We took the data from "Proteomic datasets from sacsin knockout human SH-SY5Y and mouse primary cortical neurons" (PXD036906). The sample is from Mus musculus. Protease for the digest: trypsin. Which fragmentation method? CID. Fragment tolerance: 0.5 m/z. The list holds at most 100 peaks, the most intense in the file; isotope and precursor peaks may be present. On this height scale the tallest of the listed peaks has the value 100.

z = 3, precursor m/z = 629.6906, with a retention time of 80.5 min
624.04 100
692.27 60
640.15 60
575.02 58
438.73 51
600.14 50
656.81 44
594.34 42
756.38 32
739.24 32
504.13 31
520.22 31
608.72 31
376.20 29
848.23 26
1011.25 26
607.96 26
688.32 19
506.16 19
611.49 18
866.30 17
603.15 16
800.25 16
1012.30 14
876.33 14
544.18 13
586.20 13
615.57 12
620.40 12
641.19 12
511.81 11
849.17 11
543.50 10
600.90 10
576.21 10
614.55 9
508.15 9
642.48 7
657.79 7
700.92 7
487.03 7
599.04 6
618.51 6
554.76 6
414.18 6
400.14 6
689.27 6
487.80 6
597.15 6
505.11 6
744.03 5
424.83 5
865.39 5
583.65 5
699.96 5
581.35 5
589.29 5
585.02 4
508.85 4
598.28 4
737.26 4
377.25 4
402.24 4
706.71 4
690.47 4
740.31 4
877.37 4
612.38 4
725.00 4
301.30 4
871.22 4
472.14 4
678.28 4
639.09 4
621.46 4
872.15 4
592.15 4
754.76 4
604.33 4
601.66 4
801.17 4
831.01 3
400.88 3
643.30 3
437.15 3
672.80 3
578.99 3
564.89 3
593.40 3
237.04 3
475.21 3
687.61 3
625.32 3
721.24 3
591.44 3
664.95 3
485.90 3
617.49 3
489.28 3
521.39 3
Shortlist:
  (+229.16)-ALPEVHYC(+57.02)LAQK(+229.16), probability 99%
Formula: C80[13C]8H141N19[15N]2O22S
Cleavages seen: 9 of 11
Source protein: Galactose-1-phosphate uridylyltransferase (Galt, Q03249)
Measured neutral mass: 1886.050 Da
Peak annotations: y1 376.20, y1 iso1 377.25, b2 414.18, b6^2 438.73, y2 504.13, y2 iso1 505.11, y6^2 506.16, b7^2 520.22, y3 or y7^2 575.02, b8^2 600.14, b4 640.15, b4 iso1 641.19, b9^2 656.81, y4 688.32, y4 iso1 689.27, b10^2 692.27, b5 739.24, b5 iso1 740.31, b11^2 756.38, y5 848.23, y5 iso1 849.17, b6 876.33, b6 iso1 877.37, y6 1011.25, y6 iso1 1012.30